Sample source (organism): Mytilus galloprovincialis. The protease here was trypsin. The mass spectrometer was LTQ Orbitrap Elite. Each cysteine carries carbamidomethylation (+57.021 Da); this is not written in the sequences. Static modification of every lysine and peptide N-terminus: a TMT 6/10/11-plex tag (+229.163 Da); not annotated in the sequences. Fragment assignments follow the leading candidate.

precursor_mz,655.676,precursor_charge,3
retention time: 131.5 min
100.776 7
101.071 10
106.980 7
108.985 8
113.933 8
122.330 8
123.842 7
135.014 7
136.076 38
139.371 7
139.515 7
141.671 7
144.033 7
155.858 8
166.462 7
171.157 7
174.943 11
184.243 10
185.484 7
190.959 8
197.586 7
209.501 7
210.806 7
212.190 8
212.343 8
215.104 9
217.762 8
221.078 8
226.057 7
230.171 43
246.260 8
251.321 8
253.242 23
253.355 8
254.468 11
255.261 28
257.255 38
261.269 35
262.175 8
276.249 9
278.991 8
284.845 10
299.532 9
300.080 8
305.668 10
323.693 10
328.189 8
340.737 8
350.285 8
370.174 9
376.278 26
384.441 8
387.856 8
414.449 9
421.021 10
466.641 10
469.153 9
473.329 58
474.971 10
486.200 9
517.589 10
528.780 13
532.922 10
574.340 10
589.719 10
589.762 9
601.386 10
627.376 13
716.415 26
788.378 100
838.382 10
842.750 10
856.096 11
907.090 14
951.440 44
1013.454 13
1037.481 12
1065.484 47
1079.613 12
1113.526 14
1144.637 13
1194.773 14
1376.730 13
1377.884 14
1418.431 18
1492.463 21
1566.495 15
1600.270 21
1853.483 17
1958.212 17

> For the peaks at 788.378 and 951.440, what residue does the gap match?
Gap 163.062: tyrosine (Y), residue mass 163.063.

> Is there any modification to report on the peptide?
No, there is none to report.

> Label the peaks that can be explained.
101.071 [imm Q]; 136.076 [imm Y]; 230.171 [whole tag]; 376.278 [y1]; 473.329 [y2]; 601.386 [y3]; 716.415 [y4]; 788.378 [b4]; 951.440 [b5]; 1065.484 [b6]

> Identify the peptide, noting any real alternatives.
{"WEQDYNLADQPK": "99%"}

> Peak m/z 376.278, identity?
The m/z 376.278 peak is y1, meaning the last residue (K), charge 1+.